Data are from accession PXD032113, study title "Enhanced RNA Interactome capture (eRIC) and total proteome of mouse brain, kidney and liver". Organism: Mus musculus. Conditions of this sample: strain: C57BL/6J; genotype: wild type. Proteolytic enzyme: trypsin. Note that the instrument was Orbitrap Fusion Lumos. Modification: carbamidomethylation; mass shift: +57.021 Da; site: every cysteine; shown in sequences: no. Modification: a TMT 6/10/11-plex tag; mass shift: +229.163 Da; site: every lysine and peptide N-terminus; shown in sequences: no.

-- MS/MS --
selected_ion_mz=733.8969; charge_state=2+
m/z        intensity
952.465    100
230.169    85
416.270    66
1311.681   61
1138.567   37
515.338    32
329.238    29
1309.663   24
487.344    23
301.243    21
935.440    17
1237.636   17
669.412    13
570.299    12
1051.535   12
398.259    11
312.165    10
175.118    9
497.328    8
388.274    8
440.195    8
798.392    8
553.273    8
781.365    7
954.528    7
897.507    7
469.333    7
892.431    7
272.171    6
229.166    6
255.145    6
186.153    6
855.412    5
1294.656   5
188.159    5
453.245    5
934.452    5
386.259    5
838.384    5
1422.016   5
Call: VSVPGPMGPSGPR - good, 90%
Error: -8.3 ppm
Backbone bonds with an ion: 9 of 12
Observed mass: 1465.779 Da
Stretches of unproven order: P6-M7, P9-G11
Peaks accounted for:
175.118: y1
230.169: whole tag
255.145: y2-NH3
272.171: y2
301.243: a1
312.165: y3-NH3
329.238: b1
388.274: a2
398.259: b2-H2O
416.270: b2
440.195: PGPMG internal
487.344: a3
497.328: b3-H2O
515.338: b3
553.273: y6-NH3
570.299: y6
669.412: b5
781.365: y8-NH3
798.392: y8
838.384: y9-NH3
855.412: y9
897.507: b7
934.452: y10-H2O
935.440: y10-NH3
952.465: y10
954.528: b8
1051.535: y11
1138.567: y12